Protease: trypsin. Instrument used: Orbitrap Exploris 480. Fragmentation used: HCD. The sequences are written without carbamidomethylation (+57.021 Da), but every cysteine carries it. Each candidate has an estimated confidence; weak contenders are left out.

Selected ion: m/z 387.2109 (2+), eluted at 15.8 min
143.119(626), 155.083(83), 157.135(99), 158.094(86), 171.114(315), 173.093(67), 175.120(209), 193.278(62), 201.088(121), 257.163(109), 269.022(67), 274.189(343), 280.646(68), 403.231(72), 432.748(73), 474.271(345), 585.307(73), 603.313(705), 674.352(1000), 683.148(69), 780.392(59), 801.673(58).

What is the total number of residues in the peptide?
Length: 7 residues.

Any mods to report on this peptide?
No modifications to list.

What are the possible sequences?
{"VAEAEVR": 0.99}

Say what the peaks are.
{"y1+": 175.12, "y2+": 274.19, "y3+": 403.23, "y4+": 474.27, "y5+": 603.31, "y6+": 674.35, "b2+": 171.11, "y1-NH3+": 158.09, "y2-NH3+": 257.16, "y5-H2O+": 585.31, "a2+": 143.12, "AE-CO internal": 173.09, "AE internal": 201.09}

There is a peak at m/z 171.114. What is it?
The identity of the m/z 171.114 peak is b2+: the first 2 residues (VA), charge 1+.

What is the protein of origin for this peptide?
Protein bicaudal D isoform X1 (LOC113503376, A0A7E5WK65), residues 444 to 450.